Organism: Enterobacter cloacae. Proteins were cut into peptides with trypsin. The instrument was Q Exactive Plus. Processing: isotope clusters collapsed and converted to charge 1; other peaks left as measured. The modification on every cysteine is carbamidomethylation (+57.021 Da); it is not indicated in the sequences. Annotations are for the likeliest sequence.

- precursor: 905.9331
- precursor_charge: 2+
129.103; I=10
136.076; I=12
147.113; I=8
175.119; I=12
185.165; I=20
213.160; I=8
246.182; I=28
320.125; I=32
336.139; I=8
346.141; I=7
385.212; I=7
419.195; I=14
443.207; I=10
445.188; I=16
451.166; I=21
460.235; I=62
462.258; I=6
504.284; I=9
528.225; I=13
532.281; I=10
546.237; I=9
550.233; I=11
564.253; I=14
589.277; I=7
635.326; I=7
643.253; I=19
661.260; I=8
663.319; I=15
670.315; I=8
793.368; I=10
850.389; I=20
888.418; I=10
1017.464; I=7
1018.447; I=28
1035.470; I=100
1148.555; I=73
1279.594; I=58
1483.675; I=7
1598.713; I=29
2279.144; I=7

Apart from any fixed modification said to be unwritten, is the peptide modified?
Yes, this peptide has deamidation on N3.

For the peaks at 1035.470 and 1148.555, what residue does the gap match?
Observed 113.085, residue mass 113.084, matched to leucine or isoleucine (L/I).

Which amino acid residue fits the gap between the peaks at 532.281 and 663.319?
Delta = 131.038; match: methionine (M) (residue mass 131.040).

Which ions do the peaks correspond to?
ion	m/z
y1	175.119
y4	460.235
y5	589.277
y7	793.368
y8	850.389
y10	1035.470
y11	1148.555
y12	1279.594
y14	1483.675
y15	1598.713
b2	213.160
b4	385.212
b5	532.281
b6	663.319
y4-NH3	443.207
y10-H2O	1017.464
y10-NH3	1018.447
a2	185.165
a5	504.284
a6	635.326
internal N(deam)GF	320.125
internal GFM	336.139
internal N(deam)GFM	451.166

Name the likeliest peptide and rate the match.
{"VIN(deam)GFMIQGGGFEPGMR": "99%"}

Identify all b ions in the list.
b2, b4, b5 and b6.

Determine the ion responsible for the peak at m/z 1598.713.
Ion: y15. m/z: 1598.713. Corresponds to the last 15 residues (NGFMIQGGGFEPGMR), charge 1+.